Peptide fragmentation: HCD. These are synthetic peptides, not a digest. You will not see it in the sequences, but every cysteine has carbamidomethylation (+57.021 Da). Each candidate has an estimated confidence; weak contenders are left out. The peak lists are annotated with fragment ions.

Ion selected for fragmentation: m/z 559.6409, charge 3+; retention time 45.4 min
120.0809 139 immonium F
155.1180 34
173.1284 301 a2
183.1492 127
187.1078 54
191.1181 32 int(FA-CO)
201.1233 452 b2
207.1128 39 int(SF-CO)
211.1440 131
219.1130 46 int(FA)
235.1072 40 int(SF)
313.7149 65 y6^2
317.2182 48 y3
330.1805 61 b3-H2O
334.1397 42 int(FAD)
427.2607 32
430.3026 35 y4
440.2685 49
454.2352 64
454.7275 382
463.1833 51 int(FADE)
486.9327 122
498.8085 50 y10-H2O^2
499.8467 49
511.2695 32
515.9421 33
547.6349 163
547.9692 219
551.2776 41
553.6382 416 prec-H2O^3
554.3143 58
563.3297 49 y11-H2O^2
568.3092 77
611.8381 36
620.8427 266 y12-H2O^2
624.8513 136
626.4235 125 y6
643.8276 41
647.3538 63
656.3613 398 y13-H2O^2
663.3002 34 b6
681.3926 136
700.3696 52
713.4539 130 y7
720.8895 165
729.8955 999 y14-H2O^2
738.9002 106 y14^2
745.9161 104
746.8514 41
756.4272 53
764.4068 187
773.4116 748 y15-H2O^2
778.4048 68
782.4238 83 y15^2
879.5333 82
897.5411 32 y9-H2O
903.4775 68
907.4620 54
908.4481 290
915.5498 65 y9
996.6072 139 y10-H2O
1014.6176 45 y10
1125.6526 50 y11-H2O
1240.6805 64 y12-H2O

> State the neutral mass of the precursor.
Neutral mass: 1675.901 Da; formula: (m/z − 1.00728) × 3.

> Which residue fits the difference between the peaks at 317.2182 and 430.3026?
The spacing comes out at 113.0844. That corresponds to leucine or isoleucine (L/I), residue mass 113.0841.

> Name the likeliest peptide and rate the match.
LSFADEVTTSPVLGLK
Conf.: almost certain

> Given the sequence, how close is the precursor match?
From the calculated m/z, 559.6417, an error of -1.4 ppm follows.

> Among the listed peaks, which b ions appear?
b2 and b6.

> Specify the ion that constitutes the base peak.
The peak at m/z 729.8955 comes from y14-H2O^2, that is, the last 14 residues (FADEVTTSPVLGLK), charge 2+ after loss of water.